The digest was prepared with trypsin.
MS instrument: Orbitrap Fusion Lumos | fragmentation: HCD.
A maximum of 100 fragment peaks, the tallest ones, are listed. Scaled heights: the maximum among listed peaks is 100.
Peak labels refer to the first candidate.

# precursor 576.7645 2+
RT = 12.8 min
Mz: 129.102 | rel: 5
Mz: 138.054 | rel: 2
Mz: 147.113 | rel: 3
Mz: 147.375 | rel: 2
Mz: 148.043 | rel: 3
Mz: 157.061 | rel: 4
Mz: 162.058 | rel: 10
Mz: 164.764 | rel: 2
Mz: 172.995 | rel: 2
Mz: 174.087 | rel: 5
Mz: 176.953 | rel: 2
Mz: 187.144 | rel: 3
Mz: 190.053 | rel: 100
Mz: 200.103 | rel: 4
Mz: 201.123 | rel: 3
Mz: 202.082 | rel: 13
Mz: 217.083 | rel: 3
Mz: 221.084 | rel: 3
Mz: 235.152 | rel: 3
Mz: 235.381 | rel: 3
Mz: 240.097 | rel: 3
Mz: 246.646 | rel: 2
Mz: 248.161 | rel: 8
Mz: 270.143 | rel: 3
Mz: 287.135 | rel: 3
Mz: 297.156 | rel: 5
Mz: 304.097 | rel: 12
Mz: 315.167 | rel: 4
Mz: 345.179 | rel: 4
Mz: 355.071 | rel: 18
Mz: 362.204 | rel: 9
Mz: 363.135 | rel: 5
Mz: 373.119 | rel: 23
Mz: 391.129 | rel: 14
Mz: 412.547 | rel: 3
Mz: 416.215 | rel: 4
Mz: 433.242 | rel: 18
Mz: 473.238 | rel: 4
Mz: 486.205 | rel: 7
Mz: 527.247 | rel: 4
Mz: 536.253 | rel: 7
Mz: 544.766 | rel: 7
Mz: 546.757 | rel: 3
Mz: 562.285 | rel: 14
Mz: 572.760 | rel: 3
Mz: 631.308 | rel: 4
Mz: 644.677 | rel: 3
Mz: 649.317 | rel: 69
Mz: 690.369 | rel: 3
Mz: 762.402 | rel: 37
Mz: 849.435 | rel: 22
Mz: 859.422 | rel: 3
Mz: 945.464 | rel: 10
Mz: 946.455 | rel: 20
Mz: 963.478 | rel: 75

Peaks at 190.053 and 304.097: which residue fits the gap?
Gap: 114.044 | Match: asparagine (N) | Residue mass: 114.043

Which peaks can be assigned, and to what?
[(147.11, "y1 +K"), (248.16, "y2 +T"), (362.20, "y3 +N"), (433.24, "y4 +A"), (562.29, "y5 +E"), (649.32, "y6 +S"), (762.40, "y7 +L"), (849.44, "y8 +S"), (963.48, "y9 +N"), (190.05, "b1 +[+42.0106]-M[+15.9949]"), (304.10, "b2 +N"), (391.13, "b3 +S"), (129.10, "y1-H2O"), (345.18, "y3-NH3"), (416.22, "y4-NH3"), (631.31, "y6-H2O"), (945.46, "y9-H2O"), (946.46, "y9-NH3"), (473.24, "y9-H2O 2+"), (240.10, "b2-CH4SO"), (373.12, "b3-H2O"), (486.21, "b4-H2O"), (527.25, "b5-CH4SO"), (162.06, "a1"), (363.14, "a3"), (544.77, "parent-CH4SO 2+"), (174.09, "NS-CO internal"), (201.12, "SL internal"), (202.08, "NS internal"), (217.08, "SE internal"), (287.14, "ANT internal"), (297.16, "NSL-H2O internal"), (315.17, "NSL internal")]

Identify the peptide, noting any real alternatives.
[+42.0106]-M[+15.9949]NSLSEANTK
Est. probability: 99%
Other possibilities: none close